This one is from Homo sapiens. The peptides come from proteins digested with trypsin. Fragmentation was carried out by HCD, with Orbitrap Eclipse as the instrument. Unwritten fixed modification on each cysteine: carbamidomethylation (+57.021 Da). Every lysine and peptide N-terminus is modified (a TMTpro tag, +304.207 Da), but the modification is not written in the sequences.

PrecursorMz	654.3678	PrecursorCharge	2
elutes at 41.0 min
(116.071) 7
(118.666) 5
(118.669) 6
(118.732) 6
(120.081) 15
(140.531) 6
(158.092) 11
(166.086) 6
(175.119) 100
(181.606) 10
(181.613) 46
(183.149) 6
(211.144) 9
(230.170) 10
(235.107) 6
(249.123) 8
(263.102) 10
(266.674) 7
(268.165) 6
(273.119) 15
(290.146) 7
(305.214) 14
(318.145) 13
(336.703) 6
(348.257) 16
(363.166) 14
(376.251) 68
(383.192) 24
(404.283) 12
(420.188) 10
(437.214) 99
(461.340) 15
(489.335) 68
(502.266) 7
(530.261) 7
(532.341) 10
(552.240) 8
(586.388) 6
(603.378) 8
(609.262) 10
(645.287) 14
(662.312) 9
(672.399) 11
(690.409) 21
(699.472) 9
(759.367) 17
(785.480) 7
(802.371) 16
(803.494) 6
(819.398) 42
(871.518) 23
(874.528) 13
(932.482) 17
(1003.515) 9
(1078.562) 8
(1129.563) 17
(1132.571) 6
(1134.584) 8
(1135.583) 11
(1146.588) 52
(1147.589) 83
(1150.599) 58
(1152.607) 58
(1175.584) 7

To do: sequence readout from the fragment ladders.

Precursor m/z 654.3678 at 2+ works out to 1306.721 Da neutral mass.

From the C-terminus, the y series, with water plus one proton (19.018) as its origin:
y1 175.119: +156.101 = R
y2 290.146: +115.027 = D
y3 437.214: +147.068 = F
y4 552.240: +115.026 = D
y5 609.262: +57.022 = G
y7 819.398: +210.136 = a gap, perhaps L/I + P
y8 932.482: +113.084 = L/I
Remaining mass between the last y ion and MH+: 375.25 = A with the terminal +304.21

b series, read from the N-terminus, starting from a proton (1.007):
b1 376.251: +375.244 = A with the terminal +304.21
b2 489.335: +113.084 = L/I
b3 586.388: +97.053 = P
b4 699.472: +113.084 = L/I
b6 871.518: +172.046 = a gap, perhaps D + G
Gap from the last b ion to MH+ - H2O: 418.20 = a gap, not read here

The spectrum matches ALPLGDFDR, whose calculated mass is 1306.721 Da. The steps do not tell L from I, so the letters chosen there are not shown by the ladders.

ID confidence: very high
What each peak is: 175.119: y1; 437.214: y3; 376.251: b1; 489.335: b2; 819.398: y7; 383.192: int PLGD; 871.518: b6; 932.482: y8; 802.371: y7-NH3; 348.257: a1; 273.119: y2-NH3; 120.081: F immonium; 461.340: a2; 645.287: int PLGDFD; 305.214: intact tag; 158.092: y1-NH3; 420.188: y3-NH3; 263.102: int DF; 609.262: y5; 211.144: int LP; 699.472: b4; 552.240: y4; 530.261: int PLGDF; 290.146: y2; 183.149: int LP-CO; 586.388: b3; 268.165: int PLG; 235.107: int DF-CO